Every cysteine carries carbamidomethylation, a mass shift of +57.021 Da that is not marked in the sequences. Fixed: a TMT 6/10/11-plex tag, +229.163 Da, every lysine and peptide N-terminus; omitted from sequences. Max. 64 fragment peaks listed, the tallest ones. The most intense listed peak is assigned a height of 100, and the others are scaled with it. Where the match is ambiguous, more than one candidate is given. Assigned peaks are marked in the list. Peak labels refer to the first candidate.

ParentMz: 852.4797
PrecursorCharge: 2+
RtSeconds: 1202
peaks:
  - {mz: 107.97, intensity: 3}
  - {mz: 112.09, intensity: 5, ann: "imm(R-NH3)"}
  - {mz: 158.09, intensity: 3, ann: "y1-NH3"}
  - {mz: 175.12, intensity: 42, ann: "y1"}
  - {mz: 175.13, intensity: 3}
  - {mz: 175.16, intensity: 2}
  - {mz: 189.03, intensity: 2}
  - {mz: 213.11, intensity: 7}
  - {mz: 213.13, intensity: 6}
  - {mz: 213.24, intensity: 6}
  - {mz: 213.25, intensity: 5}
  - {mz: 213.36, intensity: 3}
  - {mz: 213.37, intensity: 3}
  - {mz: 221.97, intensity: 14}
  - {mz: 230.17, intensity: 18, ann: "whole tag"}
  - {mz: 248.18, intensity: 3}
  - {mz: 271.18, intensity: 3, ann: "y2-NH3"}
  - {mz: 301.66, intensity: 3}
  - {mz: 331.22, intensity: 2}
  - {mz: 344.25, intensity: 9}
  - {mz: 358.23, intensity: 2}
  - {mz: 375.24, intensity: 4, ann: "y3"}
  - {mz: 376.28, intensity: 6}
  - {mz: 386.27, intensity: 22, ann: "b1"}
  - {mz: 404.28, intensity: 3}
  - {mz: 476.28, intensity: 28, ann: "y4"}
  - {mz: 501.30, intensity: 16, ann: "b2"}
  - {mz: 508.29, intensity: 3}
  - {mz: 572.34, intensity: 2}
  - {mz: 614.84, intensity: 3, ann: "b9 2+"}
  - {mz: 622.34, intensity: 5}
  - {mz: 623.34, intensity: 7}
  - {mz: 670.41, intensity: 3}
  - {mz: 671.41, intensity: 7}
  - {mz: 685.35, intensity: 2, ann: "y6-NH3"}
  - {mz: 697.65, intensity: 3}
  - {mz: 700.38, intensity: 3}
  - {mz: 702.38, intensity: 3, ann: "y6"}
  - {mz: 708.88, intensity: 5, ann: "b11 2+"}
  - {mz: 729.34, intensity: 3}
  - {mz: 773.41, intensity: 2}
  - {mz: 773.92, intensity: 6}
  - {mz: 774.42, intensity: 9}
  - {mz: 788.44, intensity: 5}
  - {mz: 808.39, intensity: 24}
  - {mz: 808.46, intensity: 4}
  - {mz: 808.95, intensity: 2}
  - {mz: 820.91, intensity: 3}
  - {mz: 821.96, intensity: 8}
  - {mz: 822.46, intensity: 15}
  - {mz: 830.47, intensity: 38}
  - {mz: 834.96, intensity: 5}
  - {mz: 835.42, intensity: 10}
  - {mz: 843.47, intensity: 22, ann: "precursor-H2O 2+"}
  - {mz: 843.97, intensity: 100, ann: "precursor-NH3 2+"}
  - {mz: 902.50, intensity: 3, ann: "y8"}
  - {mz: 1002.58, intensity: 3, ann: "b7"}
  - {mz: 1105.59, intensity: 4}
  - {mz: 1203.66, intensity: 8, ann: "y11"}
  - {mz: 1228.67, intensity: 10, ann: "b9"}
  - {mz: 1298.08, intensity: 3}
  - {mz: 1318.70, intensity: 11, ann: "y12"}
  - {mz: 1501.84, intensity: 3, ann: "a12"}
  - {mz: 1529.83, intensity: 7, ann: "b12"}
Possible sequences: {"RDVTTVTPETSIR": "confident, 99%"}
Mods: only the fixed ones; Calculated mass: 1702.9417 Da; Precursor mass error: +1.9 ppm; Bond coverage: 8 of 12; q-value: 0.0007; Taxon: Oceanidesulfovibrio marinus

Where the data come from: This sample is of Oceanidesulfovibrio marinus origin. Experimental condition: run type: fraction series; strain: CS1; material: cells. Digestion of the proteins employed trypsin. Mass spectrometer Q Exactive Plus, fragmentation HCD.